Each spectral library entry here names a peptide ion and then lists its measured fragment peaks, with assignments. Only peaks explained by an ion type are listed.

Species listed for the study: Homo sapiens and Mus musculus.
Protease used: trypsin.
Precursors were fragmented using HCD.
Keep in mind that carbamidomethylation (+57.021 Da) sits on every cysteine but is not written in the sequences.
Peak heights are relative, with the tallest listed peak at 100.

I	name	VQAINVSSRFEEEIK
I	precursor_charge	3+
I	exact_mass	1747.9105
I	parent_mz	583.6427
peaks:
1337.679   12.6 [y11]
1124.560   13.4 [y9]
816.914   31.5 [y14-NH3^2]
761.399   94.1 [y13^2]
725.881   24.3 [y12^2]
669.338   32.6 [y11^2]
299.172   24.5 [b3]
260.197   25.7 [y2]
228.134   100.0 [b2]
211.107   57.2 [b2-NH3]
200.139   27.9 [a2]
147.113   72.2 [y1]
130.086   33.4 [y1-NH3]
129.102   59.5 [y1-H2O]
120.081   28.4 [imm(F)]
$$$$
Match confidence: 99%

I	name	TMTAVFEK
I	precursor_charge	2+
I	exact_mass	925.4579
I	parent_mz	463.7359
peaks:
825.418   9.3 [y7]
807.408   5.5 [y7-H2O]
694.375   85.0 [y6]
593.329   18.5 [y5]
522.292   21.0 [y4]
454.731   8.3 [prec-H2O^2]
423.224   39.2 [y3]
419.228   6.6 [int. TAVF]
404.206   5.6 [y7-H2O^2]
276.155   20.4 [y2]
272.160   19.5 [int. TAV]
258.145   11.8 [y2-H2O]
233.095   26.5 [b2]
205.100   100.0 [a2]
147.113   64.3 [y1]
130.086   43.7 [y1-NH3]
129.102   53.8 [y1-H2O]
120.081   32.6 [imm(F)]
$$$$
Match confidence: 99%

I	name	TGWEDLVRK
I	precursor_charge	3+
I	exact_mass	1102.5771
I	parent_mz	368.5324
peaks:
759.436   100.0 [y6]
741.425   9.3 [y6-H2O]
630.392   58.7 [y5]
515.360   25.7 [y4]
501.772   25.8 [y8^2]
473.260   10.0 [y7^2]
464.748   22.3 [y7-NH3^2]
402.282   24.3 [y3]
385.253   5.6 [y3-NH3]
380.222   11.2 [y6^2]
371.216   22.5 [y6-H2O^2]
303.214   17.3 [y2]
258.187   13.4 [y4^2]
159.092   57.3 [imm(W)]
159.076   17.3 [b2]
147.113   35.0 [y1]
141.066   8.3 [b2-H2O]
131.081   30.7 [a2]
130.086   18.8 [y1-NH3]
129.102   21.6 [y1-H2O]
$$$$
Match confidence: 99%